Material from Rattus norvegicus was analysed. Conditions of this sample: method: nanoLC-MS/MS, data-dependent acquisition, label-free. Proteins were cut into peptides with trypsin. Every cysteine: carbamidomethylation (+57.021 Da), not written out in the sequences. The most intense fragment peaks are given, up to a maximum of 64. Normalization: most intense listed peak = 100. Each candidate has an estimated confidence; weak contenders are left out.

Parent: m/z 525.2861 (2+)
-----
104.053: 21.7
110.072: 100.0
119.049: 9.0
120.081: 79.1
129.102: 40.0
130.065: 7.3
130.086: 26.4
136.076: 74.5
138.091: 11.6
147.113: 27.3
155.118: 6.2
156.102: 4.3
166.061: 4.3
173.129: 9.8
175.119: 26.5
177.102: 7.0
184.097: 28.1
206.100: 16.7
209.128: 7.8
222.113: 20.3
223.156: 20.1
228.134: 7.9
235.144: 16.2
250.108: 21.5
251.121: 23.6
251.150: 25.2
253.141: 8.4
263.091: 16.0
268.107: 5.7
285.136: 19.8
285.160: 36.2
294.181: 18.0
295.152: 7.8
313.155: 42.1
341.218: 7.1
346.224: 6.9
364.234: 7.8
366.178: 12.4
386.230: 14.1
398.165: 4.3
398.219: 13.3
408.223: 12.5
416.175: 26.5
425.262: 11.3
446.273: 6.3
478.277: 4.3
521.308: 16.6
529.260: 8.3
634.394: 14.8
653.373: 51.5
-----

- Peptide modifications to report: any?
  None to report.

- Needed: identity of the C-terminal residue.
  K = lysine.

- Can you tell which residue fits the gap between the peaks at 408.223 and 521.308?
  The peaks are 113.085 apart, matching leucine or isoleucine (L/I) with residue mass 113.084.

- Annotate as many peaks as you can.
  y_1 (147.113), y_2 (294.181), y_3 (408.223), y_4 (521.308), y_5 (634.394), y_6++ (386.230), b_3 (416.175), b_4 (529.260), y_1-H2O (129.102), y_1-NH3 (130.086), b_3-H2O (398.165), a_2 (251.121), int(LIN) (341.218), int(HLI) (364.234), int(FHL) (398.219), int(HLIN) (478.277), M immonium (104.053), H immonium (110.072), F immonium (120.081)

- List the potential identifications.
  MFHLINFK (prob. 99%)

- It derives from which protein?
  Major urinary protein (P02761), residues 121 to 128; number of other genes with the same peptide: 5.

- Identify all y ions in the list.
  y1, y2, y3, y4, y5 and y6.